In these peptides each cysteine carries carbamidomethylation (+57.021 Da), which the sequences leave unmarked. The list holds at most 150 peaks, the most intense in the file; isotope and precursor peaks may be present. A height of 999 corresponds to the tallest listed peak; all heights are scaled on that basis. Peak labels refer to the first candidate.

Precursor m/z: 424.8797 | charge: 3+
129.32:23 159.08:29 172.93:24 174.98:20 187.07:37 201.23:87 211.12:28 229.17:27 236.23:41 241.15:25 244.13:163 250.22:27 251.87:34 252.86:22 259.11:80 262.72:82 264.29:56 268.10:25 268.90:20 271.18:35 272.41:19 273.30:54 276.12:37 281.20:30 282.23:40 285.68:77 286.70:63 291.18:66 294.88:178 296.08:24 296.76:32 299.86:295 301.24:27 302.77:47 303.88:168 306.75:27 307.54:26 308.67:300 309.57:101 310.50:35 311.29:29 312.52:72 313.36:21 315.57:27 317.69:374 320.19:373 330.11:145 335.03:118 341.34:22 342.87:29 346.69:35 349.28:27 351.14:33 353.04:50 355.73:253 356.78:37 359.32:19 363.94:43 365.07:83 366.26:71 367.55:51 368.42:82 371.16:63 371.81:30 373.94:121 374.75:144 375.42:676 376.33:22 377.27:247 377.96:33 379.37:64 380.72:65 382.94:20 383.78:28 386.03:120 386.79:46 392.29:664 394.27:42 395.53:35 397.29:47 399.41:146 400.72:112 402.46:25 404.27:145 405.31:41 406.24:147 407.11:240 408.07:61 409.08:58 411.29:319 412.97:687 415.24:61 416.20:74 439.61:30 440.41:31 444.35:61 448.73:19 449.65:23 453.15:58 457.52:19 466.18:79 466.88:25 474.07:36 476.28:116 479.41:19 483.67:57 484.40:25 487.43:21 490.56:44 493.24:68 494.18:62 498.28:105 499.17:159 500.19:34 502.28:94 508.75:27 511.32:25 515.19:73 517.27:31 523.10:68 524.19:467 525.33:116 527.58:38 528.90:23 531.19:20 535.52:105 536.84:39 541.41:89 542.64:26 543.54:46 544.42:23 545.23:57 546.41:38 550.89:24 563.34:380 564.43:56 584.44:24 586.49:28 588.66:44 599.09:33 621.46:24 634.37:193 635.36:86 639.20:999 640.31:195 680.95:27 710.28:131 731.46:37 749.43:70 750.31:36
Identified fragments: 244.13 y(2) | 262.72 y(4) 2+ | 276.12 b(2) | 308.67 b(6)-H2O 2+ | 317.69 b(6) 2+ | 320.19 y(5) 2+ | 355.73 y(6) 2+ | 375.42 b(7) 2+ or b(3) | 392.29 p-H3PO4 3+ | 399.41 y(7) 2+ | 400.72 y(8)-H3PO4 2+ | 411.29 y(3) | 476.28 b(4) | 499.17 y(9) 2+ | 524.19 y(4) | 525.33 y(4) M+1 | 563.34 b(5) or y(10) 2+ | 634.37 b(6) | 635.36 b(6) M+1 | 639.20 y(5) | 640.31 y(5) M+1 | 710.28 y(6) | 749.43 b(7) | 750.31 b(7) M+1
Leading candidate: FKVTSADLS[Phospho]PK
Estimated confidence: confident
PTMs: phosphorylation on S9
Chemical formula: C54H90N13O20P
Calculated mass: 1271.6163 Da
Share of listed intensity explained: 46%
Measured neutral mass: 1271.617 Da
Order not shown by the fragments: F1-K2, V3-T4, P10-K11

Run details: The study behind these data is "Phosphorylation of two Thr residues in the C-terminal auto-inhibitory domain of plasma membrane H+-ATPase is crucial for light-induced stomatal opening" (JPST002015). Species sampled: Arabidopsis thaliana. Recorded for this sample: material: guard cell protoplasts; extract: phosphopeptides (HAMMOC enrichment). Digestion enzyme: trypsin. The mass spectrometer was LTQ Orbitrap. The fragment scans are low resolution (about ±0.5 m/z).